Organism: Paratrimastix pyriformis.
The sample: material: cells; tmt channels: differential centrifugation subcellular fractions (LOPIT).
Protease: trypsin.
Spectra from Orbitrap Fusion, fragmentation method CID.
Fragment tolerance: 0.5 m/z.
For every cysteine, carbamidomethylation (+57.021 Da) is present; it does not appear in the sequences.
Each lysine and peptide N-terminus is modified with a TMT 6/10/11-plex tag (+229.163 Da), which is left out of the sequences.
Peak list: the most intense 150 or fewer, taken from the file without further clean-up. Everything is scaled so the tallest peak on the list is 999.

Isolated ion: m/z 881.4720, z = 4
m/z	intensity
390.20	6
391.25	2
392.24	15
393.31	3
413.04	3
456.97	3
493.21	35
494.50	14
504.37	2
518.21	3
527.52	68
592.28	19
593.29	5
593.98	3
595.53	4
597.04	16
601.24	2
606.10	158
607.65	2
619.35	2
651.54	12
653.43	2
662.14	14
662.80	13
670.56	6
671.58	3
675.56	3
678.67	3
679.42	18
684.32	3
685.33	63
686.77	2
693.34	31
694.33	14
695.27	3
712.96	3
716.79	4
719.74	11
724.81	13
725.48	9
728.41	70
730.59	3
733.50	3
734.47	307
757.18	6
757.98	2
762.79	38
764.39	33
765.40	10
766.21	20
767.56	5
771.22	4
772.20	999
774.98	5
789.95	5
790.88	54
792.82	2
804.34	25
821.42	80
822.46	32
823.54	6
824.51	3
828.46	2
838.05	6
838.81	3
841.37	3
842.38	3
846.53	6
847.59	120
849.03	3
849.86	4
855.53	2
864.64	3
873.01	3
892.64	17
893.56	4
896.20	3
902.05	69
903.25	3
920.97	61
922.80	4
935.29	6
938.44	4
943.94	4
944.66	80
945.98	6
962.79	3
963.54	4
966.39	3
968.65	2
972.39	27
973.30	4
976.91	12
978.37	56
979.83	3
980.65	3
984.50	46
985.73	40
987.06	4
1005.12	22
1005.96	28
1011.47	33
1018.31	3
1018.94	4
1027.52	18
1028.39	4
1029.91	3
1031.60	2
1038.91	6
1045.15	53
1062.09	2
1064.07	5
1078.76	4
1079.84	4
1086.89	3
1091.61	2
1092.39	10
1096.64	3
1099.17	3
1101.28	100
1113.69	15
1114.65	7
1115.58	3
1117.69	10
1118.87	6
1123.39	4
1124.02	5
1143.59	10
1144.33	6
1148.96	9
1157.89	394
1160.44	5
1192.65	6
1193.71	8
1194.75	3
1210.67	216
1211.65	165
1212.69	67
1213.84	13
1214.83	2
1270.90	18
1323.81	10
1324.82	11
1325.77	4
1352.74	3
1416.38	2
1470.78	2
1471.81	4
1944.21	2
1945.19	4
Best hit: IVRPEWKPDFGPATFLPEYGATVTGCR
Est. probability: 0.99
Molecular formula: C157[13C]8H250N38[15N]2O43S
Calculated mass: 3521.8535 Da
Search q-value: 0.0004
Protein's organism: Paratrimastix pyriformis
Precursor neutral mass: 3521.859 Da
Order taken from the database: I1-D9, F10-T14, P17-E18, T22-V23, T24-R27
Assigned peaks:
| m/z | ion |
|---|---|
| 493.21 | y4 |
| 693.34 | y6 |
| 764.39 | y7 |
| 821.42 | y8 |
| 984.50 | y9 |
| 1210.67 | y11 |
| 606.10 | y11^2 |
| 972.39 | y18^2 |
| 685.33 | b14^3 |
| 734.47 | b15^3 |
| 772.20 | b16^3 |
| 847.59 | b18^3 |
| 944.66 | b21^3 |
| 694.33 | y6 isotope |
| 765.40 | y7 isotope |
| 1211.65 | y11 isotope |